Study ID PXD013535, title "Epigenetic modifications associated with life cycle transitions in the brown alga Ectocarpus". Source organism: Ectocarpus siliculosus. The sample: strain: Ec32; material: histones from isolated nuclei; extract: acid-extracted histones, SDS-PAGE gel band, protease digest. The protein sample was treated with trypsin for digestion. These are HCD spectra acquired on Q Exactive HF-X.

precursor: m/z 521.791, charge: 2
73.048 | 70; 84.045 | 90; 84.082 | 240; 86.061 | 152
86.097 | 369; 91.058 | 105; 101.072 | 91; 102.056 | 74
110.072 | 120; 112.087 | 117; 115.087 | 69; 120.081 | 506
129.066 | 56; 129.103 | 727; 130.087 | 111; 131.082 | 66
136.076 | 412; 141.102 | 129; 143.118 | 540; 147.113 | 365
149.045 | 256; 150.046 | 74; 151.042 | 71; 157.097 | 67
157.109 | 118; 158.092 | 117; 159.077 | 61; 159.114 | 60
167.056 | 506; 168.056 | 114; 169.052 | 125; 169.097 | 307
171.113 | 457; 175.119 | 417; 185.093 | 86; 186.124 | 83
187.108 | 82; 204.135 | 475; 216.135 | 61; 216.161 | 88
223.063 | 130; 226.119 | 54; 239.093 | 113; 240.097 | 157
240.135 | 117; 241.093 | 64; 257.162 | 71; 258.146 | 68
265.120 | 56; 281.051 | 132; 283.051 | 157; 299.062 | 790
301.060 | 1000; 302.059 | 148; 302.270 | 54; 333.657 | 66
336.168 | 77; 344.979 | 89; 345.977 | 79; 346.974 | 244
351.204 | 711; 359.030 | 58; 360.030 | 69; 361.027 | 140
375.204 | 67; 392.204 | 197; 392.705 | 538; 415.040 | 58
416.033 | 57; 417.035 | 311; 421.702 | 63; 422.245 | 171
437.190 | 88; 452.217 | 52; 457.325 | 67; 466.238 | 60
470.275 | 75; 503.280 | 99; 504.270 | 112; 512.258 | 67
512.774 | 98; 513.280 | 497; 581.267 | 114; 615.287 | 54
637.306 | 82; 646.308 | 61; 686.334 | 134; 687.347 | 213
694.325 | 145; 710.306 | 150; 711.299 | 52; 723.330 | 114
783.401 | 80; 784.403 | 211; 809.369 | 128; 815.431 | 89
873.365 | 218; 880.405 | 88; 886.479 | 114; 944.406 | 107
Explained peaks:
- y1+ +R, 175.119
- y7+, 815.431
- y8+ +A, 886.479
- b4+, 470.275
- y1-H2O+, 157.109
- y1-NH3+, 158.092
- prec-NH3++, 513.280
- imm. E-H2O, 84.045
- imm. L/I, 86.097
- imm. E, 102.056
- imm. R-NH3, 112.087
Proposed peptide: RAIELNNGR, probability 0.90
PTMs: none
Elemental formula: C42H75N17O14
Theoretical neutral mass: 1041.5679 Da
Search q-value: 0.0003
Neutral mass: 1041.567 Da
Order not shown by the fragments: I3-E4, L5-G8